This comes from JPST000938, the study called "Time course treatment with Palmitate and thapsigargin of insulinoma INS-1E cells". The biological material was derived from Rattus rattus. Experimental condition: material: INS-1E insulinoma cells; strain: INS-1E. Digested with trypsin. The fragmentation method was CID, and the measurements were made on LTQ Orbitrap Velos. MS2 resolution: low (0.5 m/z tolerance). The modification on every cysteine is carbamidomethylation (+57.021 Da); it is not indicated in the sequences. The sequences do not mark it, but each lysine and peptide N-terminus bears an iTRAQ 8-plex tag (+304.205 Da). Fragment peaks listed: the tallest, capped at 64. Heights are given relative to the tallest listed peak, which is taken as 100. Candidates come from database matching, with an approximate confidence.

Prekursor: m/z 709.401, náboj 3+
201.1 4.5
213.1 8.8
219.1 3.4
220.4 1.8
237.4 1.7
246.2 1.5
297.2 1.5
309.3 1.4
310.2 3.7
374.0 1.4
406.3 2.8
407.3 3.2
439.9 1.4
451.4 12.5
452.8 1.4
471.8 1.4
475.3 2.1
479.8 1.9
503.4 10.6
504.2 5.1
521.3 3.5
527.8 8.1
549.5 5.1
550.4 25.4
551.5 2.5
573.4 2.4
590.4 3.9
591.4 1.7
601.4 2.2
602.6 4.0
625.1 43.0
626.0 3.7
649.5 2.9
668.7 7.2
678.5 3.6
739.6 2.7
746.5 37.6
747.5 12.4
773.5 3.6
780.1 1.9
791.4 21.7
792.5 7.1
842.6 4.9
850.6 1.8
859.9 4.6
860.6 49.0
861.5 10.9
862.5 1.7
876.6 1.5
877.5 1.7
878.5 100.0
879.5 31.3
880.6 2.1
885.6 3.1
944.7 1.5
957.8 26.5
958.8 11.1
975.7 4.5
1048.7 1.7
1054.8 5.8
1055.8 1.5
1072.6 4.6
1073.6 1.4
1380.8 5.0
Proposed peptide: EDEISPPPPNPVVK
Assignment confidence: 99%
Modifications: only the fixed ones; Molecular formula: C82[13C]14H156N22[15N]2O29; Cleavages seen: 12 of 13; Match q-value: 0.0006; Protein match: cAMP-dependent protein kinase type I-alpha regulatory subunit (Prkar1a, P09456); Precursor neutral mass: 2125.181 Da; Residues the ladder does not order: E1-D2
Interpreted peaks: 451.4 = y1+ +K, 550.4 = y2+ +V, 649.5 = y3+ +V, 746.5 = y4+ +P, 860.6 = y5+ +N, 957.8 = y6+ +P, 1054.8 = y7+ +P, 625.1 = y9++ +PP, 668.7 = y10++ +S, 549.5 = b2+ +ED, 678.5 = b3+ +E, 791.4 = b4+ +I, 878.5 = b5+ +S, 975.7 = b6+ +P, 1072.6 = b7+ +P, 1380.8 = b10+ +PPN, 739.6 = b11++ +P, 842.6 = y5-H2O+, 773.5 = b4-H2O+, 406.3 = a1+, 521.3 = a2+, 527.8 = y7++ or b7-H2O++, 551.5 = y2+ 13C, 747.5 = y4+ 13C, 792.5 = b4+ 13C, 861.5 = y5+ 13C, 879.5 = b5+ 13C, 958.8 = y6+ 13C, 1055.8 = y7+ 13C, 1073.6 = b7+ 13C